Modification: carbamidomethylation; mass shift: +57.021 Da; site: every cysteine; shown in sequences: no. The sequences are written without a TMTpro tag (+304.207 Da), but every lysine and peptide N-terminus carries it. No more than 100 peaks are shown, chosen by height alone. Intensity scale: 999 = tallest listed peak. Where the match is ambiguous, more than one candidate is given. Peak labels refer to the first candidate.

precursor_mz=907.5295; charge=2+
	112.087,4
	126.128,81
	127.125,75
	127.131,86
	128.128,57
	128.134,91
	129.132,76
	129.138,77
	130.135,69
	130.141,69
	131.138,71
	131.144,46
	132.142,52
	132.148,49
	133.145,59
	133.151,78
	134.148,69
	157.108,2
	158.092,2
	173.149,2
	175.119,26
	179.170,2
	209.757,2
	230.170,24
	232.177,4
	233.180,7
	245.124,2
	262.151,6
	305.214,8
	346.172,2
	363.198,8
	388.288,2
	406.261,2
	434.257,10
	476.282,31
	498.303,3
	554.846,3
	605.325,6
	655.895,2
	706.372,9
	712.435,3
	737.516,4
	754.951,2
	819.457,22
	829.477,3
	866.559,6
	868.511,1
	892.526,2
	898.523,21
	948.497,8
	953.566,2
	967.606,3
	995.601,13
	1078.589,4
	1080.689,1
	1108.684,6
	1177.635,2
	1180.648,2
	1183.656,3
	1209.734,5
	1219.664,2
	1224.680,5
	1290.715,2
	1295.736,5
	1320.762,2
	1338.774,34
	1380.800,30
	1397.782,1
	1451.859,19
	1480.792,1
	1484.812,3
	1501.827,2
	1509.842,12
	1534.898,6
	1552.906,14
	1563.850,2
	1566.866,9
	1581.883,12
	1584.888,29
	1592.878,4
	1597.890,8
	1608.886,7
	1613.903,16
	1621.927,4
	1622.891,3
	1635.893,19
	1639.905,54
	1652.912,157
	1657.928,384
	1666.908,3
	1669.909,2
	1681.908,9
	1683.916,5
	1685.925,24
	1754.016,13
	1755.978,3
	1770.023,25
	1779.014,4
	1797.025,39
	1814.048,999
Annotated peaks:
- y1, 175.119
- y2, 262.151
- y3, 363.198
- y4, 476.282
- y5, 605.325
- y6, 706.372
- y7, 819.457
- y8, 948.497
- y9, 1380.800
- b1, 434.257
- b2, 866.559
- b3, 995.601
- b4, 1108.684
- b5, 1209.734
- b6, 1338.774
- b7, 1451.859
- b8, 1552.906
- y1-H2O, 157.108
- y1-NH3, 158.092
- y2-NH3, 245.124
- y3-NH3, 346.172
- b6-H2O, 1320.762
- b8-H2O, 1534.898
- b9-H2O, 1621.927
- a1, 406.261
- a3, 967.606
- a4, 1080.689
- parent-H2O++, 898.523
- parent, 1814.048
- imm(R-NH3), 112.087
- cleaved tag, 305.214
- tag reporter, 126.128
- tag reporter, 127.125
- tag reporter, 127.131
- tag reporter, 128.128
- tag reporter, 128.134
- tag reporter, 129.132
- tag reporter, 129.138
- tag reporter, 130.135
- tag reporter, 130.141
- tag reporter, 131.138
- tag reporter, 131.144
- tag reporter, 132.142
- tag reporter, 132.148
- tag reporter, 133.145
- tag reporter, 133.151
- tag reporter, 134.148
Call: EKEITEITSR
Confidence in the match: probable, 90%
Next best: n/a
Elemental formula: C66[13C]14H138N16[15N]4O26 | Monoisotopic mass: 1813.0442 Da | Explained intensity: 72% | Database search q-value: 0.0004 | Protein's organism: Python bivittatus | Neutral mass: 1813.044 Da | Order not fixed by the main ion series: none

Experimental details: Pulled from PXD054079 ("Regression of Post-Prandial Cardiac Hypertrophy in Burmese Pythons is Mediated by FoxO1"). Derived from Python bivittatus. Experimental condition: material: heart ventricle tissue; mixed: pooled feeding timepoints (TMT multiplex). Digestion of the proteins employed trypsin. Mass spectrometer used: Q Exactive HF-X. The software merged each recognised isotope cluster into one peak at charge 1.